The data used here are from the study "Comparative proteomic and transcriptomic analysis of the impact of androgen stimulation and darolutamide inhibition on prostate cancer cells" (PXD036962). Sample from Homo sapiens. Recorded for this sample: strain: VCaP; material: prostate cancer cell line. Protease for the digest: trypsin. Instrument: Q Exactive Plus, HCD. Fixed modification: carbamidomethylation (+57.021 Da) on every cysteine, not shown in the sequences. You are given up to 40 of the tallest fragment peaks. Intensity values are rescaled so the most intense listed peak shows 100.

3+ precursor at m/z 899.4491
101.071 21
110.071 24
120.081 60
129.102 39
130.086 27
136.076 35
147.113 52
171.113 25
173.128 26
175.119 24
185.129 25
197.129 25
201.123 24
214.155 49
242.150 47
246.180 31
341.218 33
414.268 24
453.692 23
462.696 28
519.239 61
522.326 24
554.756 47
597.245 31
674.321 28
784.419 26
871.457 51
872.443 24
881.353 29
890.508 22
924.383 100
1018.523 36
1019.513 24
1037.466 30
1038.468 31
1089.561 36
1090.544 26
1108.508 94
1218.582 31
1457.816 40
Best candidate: AMAHADPTELALSGLEAFSFDYIVK, confident
Molecular formula: C123H186N28O38S | Monoisotopic mass: 2695.3204 Da | Mass error: +1.9 ppm | Bonds covered: 11 of 24 | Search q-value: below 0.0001 | Protein: Gamma-tubulin complex component 2 (TUBGCP2, Q9BSJ2) | Location: 599-623 | Order taken from the database: A1-D6, P7-E9, L12-E16, F20-D21, Y22-I23
Labelled peaks: [(147.113, "y1"), (246.180, "y2"), (522.326, "y4"), (784.419, "y6"), (871.457, "y7"), (1018.523, "y8"), (1089.561, "y9"), (597.245, "b6"), (924.383, "b9"), (462.696, "b9(2+)"), (1037.466, "b10"), (519.239, "b10(2+)"), (1108.508, "b11"), (554.756, "b11(2+)"), (129.102, "y1-H2O"), (130.086, "y1-NH3"), (453.692, "b9-H2O(2+)"), (674.321, "b14-H2O(2+)"), (171.113, "int. GL"), (173.128, "int. LS-CO"), (185.129, "int. LA"), (201.123, "int. LS"), (110.071, "Imm-H"), (120.081, "Imm-F"), (136.076, "Imm-Y"), (1038.468, "b10 isotope")]